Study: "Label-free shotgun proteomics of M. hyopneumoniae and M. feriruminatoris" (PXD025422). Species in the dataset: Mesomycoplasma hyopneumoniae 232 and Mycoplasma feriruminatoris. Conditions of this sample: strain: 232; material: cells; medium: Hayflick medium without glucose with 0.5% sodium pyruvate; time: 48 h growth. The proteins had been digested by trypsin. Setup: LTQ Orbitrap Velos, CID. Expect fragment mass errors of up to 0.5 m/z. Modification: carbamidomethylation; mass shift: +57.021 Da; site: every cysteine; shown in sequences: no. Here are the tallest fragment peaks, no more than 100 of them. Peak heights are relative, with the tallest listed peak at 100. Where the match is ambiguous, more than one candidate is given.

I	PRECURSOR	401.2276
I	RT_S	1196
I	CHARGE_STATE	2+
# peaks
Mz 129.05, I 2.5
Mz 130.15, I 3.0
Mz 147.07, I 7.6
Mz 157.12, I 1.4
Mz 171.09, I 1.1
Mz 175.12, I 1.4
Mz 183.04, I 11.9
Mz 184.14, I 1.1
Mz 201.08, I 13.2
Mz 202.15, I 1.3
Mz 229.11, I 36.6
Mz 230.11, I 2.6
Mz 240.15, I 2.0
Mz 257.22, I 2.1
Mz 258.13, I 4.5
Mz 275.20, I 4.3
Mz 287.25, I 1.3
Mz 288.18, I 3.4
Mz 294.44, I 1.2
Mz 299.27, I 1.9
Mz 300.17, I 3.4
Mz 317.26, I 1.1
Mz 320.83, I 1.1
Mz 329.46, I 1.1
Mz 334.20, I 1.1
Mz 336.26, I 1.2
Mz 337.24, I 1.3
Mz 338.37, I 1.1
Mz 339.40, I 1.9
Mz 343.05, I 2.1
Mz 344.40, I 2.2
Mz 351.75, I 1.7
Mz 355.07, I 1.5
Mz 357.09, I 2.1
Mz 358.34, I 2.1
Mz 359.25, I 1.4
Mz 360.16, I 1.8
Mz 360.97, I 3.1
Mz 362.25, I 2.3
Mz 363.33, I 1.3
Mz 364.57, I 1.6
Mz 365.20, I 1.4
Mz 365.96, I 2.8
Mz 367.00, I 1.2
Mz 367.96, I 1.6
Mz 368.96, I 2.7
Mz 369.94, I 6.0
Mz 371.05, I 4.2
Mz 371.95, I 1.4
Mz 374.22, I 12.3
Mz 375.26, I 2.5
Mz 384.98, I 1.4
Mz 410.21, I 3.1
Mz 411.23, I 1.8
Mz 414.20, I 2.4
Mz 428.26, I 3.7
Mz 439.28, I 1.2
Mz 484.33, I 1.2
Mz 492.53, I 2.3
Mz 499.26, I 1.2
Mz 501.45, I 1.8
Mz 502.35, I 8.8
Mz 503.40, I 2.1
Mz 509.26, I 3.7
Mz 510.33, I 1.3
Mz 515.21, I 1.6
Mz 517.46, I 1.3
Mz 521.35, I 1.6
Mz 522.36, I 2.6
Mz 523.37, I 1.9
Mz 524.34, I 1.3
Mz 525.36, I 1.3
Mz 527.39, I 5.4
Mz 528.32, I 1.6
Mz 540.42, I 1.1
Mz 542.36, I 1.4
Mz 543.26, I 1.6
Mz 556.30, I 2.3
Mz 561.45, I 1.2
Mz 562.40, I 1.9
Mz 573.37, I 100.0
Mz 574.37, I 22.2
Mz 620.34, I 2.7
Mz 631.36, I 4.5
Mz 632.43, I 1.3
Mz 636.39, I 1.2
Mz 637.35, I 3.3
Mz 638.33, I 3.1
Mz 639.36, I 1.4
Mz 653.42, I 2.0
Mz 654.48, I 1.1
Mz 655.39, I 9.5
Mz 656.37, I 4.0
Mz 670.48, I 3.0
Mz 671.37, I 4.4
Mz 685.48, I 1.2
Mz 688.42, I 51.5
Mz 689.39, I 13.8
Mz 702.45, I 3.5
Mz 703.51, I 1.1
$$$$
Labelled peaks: y(1) +K 147.07, y(2) +Q 275.20, y(3) +V 374.22, y(4) +Q 502.35, y(5) +A 573.37, y(6) +D 688.42, b(2) +ID 229.11, b(3) +A 300.17, b(4) +Q 428.26, b(5) +V 527.39, b(6) +Q 655.39, y(1)-NH3 130.15, y(2)-H2O 257.22, y(2)-NH3 258.13, y(5)-NH3 556.30, y(6)-H2O 670.48, y(6)-NH3 671.37, b(4)-H2O 410.21, b(5)-H2O 509.26, b(6)-H2O 637.35, a(2) 201.08, y(3) iso1 375.26, y(4) iso1 503.40, b(5) iso1 528.32, y(5) iso1 574.37, b(6) iso1 656.37, y(6) iso1 689.39
Match: IDAQVQK (confidence 99%)
Modifications: none; Calculated monoisotopic mass: 800.4392 Da; Intensity explained: 70%; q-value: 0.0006; From protein: Ribosome releasing factor (frr, Q600A5); Protein's organism: Mesomycoplasma hyopneumoniae; Precursor neutral mass: 800.441 Da; Order not fixed by the main ion series: none